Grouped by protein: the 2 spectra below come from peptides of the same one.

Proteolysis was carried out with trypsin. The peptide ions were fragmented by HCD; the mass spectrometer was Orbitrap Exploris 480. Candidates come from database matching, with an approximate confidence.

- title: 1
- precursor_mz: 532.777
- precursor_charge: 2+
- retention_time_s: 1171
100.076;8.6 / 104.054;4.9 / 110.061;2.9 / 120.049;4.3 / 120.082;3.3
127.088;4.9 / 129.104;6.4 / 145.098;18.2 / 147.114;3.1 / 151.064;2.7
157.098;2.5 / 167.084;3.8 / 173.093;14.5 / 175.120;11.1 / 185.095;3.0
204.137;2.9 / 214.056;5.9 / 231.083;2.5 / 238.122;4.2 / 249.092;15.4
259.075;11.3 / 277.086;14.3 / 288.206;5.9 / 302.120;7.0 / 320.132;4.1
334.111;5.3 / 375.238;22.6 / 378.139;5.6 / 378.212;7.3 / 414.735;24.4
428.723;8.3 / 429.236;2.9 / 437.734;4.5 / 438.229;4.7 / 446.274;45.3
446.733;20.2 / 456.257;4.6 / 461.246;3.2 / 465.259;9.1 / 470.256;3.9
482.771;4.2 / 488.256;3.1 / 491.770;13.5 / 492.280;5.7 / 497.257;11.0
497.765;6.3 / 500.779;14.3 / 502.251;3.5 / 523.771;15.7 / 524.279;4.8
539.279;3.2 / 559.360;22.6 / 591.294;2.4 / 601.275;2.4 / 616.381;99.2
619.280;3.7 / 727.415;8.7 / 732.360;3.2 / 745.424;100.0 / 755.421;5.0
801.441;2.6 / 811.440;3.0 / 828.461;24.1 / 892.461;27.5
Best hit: ATM[Oxidation]EGLASLR, probability 99%
What each peak is:
175.12  y1
288.21  y2
375.24  y3
446.27  y4
559.36  y5
616.38  y6
745.42  y7
892.46  y8
446.73  y8++
497.26  y9++
173.09  b2
320.13  b3
619.28  b6
727.42  y7-H2O
828.46  y8-CH4SO
414.74  y8-CH4SO++
465.26  y9-CH4SO++
488.26  y9-H2O++
302.12  b3-H2O
145.10  a2
500.78  prec-CH4SO++
523.77  prec-H2O++
231.08  TM[Oxidation]-H2O internal
249.09  TM[Oxidation] internal
259.08  M[Oxidation]E-H2O internal
277.09  M[Oxidation]E internal
334.11  M[Oxidation]EG internal
104.05  immonium M

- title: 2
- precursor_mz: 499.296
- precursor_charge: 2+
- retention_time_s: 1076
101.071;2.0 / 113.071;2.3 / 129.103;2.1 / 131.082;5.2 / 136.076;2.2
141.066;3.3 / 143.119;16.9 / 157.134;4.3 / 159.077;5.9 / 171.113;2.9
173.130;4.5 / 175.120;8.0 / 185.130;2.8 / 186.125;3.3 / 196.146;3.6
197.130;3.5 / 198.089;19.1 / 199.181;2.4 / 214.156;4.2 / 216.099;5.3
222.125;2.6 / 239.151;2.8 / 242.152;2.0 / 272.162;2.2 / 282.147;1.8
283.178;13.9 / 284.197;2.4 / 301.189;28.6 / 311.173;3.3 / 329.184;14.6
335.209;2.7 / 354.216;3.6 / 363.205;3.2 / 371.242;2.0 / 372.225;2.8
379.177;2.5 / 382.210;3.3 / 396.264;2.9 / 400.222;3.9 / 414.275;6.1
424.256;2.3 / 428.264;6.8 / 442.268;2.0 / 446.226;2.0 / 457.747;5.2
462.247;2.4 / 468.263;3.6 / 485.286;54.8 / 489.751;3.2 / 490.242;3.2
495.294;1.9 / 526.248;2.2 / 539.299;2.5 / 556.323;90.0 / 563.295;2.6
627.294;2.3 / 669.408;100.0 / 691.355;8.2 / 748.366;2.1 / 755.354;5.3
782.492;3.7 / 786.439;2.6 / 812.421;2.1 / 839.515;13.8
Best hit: GTGIIAGGPVR, probability 99%
What each peak is:
175.12  y1
371.24  y3
428.26  y4
485.29  y5
556.32  y6
669.41  y7
335.21  y7++
782.49  y8
839.52  y9
159.08  b2
216.10  b3
329.18  b4
442.27  b5
354.22  y3-NH3
468.26  y5-NH3
539.30  y6-NH3
141.07  b2-H2O
198.09  b3-H2O
311.17  b4-H2O
424.26  b5-H2O
495.29  b6-H2O
131.08  a2
301.19  a4
414.28  a5
143.12  GI-CO internal
157.13  IA-CO internal
171.11  GI internal
185.13  IA internal
197.13  PV internal
272.16  TGI internal
284.20  GII internal
Probable co-eluting peptide: QLGATFGM[Oxidation]R [z=2] - b2 242.15, y3 379.18, y4 526.25, y5 627.29, y7 755.35

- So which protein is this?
  Small ribosomal subunit protein uS5 (rpsE, A0A4P6HNS7, Solidesulfovibrio carbinolicus).

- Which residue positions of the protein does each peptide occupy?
  GTGIIAGGPVR (100-110), ATMEGLASLR (137-146).

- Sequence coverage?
  covered=21; length=164 residues; coverage=13%